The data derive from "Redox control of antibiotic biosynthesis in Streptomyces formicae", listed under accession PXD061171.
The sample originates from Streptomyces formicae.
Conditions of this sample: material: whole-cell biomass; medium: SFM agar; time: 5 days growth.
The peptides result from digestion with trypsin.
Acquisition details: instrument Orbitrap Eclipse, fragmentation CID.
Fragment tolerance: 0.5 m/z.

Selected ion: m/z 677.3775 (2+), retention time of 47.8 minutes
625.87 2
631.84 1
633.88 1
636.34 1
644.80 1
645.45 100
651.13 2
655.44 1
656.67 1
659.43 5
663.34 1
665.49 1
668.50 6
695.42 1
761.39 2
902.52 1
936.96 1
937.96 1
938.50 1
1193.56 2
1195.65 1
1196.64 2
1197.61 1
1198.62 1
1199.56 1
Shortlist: {"(+304.21)-M(+15.99)AISQSLQR": "90%"}
Modifications: a TMTpro tag on the N-terminus and oxidation on M1; Precursor error: -0.2 ppm; Matched intensity: 4%; Bonds covered: 0 of 8; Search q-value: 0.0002; Observed mass: 1352.740 Da
Annotated peaks: 668.50 is precursor-H2O 2+